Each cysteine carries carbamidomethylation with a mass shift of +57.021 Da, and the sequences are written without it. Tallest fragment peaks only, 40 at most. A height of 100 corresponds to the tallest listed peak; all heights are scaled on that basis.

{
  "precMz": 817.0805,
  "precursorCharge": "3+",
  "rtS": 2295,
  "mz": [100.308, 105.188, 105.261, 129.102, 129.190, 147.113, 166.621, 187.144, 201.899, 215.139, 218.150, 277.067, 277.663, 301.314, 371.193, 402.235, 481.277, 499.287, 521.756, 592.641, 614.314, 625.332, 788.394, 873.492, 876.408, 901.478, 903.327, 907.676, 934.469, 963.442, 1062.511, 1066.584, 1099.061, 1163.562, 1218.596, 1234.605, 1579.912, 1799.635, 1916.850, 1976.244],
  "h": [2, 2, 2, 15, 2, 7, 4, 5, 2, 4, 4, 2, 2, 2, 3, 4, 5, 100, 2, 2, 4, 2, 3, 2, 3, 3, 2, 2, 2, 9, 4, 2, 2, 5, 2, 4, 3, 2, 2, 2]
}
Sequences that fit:
1) TDRETGKLKGEATVSFDDPPSAK - 99%
Modified residues: none
Elemental formula: C104H169N29O39
Precursor mass error: +2.6 ppm
Explained intensity: 74%
Bonds covered: 12 of 22
Measured neutral mass: 2448.220 Da
Order taken from the database: T1-K7, K9-E11, F16-D17, P20-S21
Peak labels: y1 = 147.11 | y2 = 218.15 | y4 = 402.24 | y5 = 499.29 | y6 = 614.31 | y8 = 876.41 | y9 = 963.44 | y10 = 1062.51 | y11 = 1163.56 | y12 = 1234.61 | b7 = 788.39 | b8 = 901.48 | y1-H2O = 129.10 | y5-H2O = 481.28

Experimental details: Derived from Homo sapiens. Experimental condition: clinical group: histologically normal; time: adult; material: CD8+ T cells; extract: basic reversed-phase peptide fractionation; method: basic reversed-phase fractionation, LTQ Orbitrap Velos; fraction: 02. Ions fragmented via HCD.